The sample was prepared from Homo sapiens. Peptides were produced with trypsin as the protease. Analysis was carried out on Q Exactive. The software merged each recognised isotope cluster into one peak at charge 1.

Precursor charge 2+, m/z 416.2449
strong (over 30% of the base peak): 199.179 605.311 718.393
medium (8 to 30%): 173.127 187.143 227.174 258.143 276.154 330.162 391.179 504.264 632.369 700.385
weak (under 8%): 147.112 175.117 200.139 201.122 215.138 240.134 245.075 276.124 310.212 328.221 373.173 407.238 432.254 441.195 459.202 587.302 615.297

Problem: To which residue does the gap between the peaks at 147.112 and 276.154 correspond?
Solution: The observed gap, 129.042, agrees with the residue mass of glutamate (E), 129.043.

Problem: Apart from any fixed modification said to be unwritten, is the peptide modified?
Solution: No, none to report.

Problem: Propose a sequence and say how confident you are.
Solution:
1) LLTLDEK: 99%

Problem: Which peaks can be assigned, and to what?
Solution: 147.112 -> y1 | 187.143 -> int. LT-CO | 199.179 -> a2 | 215.138 -> int. LT | 227.174 -> b2 | 245.075 -> int. DE | 258.143 -> y2-H2O | 276.154 -> y2 | 310.212 -> b3-H2O | 328.221 -> b3 | 330.162 -> int. TLD | 373.173 -> y3-H2O | 391.179 -> y3 | 407.238 -> prec-H2O++ | 504.264 -> y4 | 587.302 -> y5-H2O | 605.311 -> y5 | 700.385 -> y6-H2O | 718.393 -> y6

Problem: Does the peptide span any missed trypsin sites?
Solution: Count: 0.

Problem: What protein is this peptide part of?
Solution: Small ribosomal subunit protein uS4 (RPS9, P46781), residues 60 to 66.